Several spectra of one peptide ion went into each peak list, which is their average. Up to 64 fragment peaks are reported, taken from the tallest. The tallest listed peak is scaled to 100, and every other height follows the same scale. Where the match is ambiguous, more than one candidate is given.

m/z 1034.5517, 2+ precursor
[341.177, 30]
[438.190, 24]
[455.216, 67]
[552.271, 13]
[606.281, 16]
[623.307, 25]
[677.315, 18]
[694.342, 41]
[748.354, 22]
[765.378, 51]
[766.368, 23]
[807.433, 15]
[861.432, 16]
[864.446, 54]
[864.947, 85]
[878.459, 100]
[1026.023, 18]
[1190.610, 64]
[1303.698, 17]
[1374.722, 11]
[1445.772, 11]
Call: PTAANPAAALPLTLDLEDFK, probability 90%
Cleavages seen: 7 of 19
Marked peaks:
[341.177, 30] <b4>
[438.190, 24] <b5-17>
[455.216, 67] <b5>
[552.271, 13] <b6>
[606.281, 16] <b7-17>
[623.307, 25] <b7>
[677.315, 18] <b8-17>
[694.342, 41] <b8>
[748.354, 22] <b9-17>
[765.378, 51] <b9>
[766.368, 23] <unknown>
[807.433, 15] <y15(2+)>
[861.432, 16] <b10-17>
[864.446, 54] <y16(2+)>
[864.947, 85] <y16(2+) iso1>
[878.459, 100] <b10>
[1026.023, 18] <precursor-17(2+)>
[1190.610, 64] <y10>
[1303.698, 17] <y11>
[1374.722, 11] <y12>
[1445.772, 11] <y13>

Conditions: Sample: Zea mays. Fragmentation: CID.